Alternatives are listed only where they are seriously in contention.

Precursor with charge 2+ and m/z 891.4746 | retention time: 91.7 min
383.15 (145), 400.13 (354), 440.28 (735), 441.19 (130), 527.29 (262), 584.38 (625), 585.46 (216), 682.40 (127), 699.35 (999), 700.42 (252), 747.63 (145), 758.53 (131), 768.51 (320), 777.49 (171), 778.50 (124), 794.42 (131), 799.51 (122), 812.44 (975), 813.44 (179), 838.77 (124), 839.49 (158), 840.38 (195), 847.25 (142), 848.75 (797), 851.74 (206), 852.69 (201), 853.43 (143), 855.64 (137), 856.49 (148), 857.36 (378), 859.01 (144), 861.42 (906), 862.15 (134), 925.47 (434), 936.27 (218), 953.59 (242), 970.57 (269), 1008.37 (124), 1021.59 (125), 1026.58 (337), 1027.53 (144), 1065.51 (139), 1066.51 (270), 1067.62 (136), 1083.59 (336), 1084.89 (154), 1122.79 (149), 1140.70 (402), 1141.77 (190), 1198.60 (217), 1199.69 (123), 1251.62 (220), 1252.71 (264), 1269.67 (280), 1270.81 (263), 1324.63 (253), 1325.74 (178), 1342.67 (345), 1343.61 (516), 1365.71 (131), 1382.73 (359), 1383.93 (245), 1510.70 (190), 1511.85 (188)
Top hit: DLK[Carbamyl]LENTLLDGSPAPR [90%]
Chemical formula: C76H128N22O27; Theoretical neutral mass: 1780.9319 Da; Precursor error: +1.5 ppm; Matched intensity: 66%; Bond coverage: 12 of 15; Precursor neutral mass: 1780.935 Da; Residues whose order the peaks leave open: D1-L2, P13-A14, P15-R16
Peak identities:
383.15 145 b_3-NH3
400.13 354 b_3
440.28 735 y_4
441.19 130 y_4 iso1
527.29 262 y_5
584.38 625 y_6
585.46 216 y_6 iso1
682.40 127 ?
699.35 999 y_7
700.42 252 y_7 iso1
747.63 145 ?
758.53 131 ?
768.51 320 ?
777.49 171 y_14++
778.50 124 ?
794.42 131 y_8-H2O
799.51 122 ?
812.44 975 y_8
813.44 179 y_8 iso1
838.77 124 ?
839.49 158 b_7-H2O
840.38 195 b_7-NH3
847.25 142 ?
848.75 797 ?
851.74 206 ?
852.69 201 ?
853.43 143 ?
855.64 137 ?
856.49 148 ?
857.36 378 b_7
859.01 144 ?
861.42 906 ?
862.15 134 ?
925.47 434 y_9
936.27 218 ?
953.59 242 b_8-NH3
970.57 269 b_8
1008.37 124 ?
1021.59 125 ?
1026.58 337 y_10
1027.53 144 y_10 iso1
1065.51 139 b_9-H2O
1066.51 270 b_9-NH3
1067.62 136 b_9-NH3 iso1
1083.59 336 b_9
1084.89 154 ?
1122.79 149 ?
1140.70 402 y_11
1141.77 190 y_11 iso1
1198.60 217 b_10
1199.69 123 b_10 iso1
1251.62 220 y_12-H2O
1252.71 264 ?
1269.67 280 y_12
1270.81 263 y_12 iso1
1324.63 253 b_12-H2O
1325.74 178 b_12-H2O iso1
1342.67 345 b_12
1343.61 516 ?
1365.71 131 y_13-NH3
1382.73 359 y_13
1383.93 245 ?
1510.70 190 b_14
1511.85 188 b_14 iso1

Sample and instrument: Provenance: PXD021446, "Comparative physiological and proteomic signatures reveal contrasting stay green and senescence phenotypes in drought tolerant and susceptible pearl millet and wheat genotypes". The study covers Triticum aestivum and [Pennisetum] glaucum subsp. monodii. Recorded for this sample: extract: total protein, SDS-PAGE pre-fractionated, in-gel tryptic digest. The peptides come from proteins digested with trypsin. Spectra were recorded on LTQ Orbitrap Elite using CID fragmentation. Fragments were measured at unit resolution, so match them within 0.5 m/z.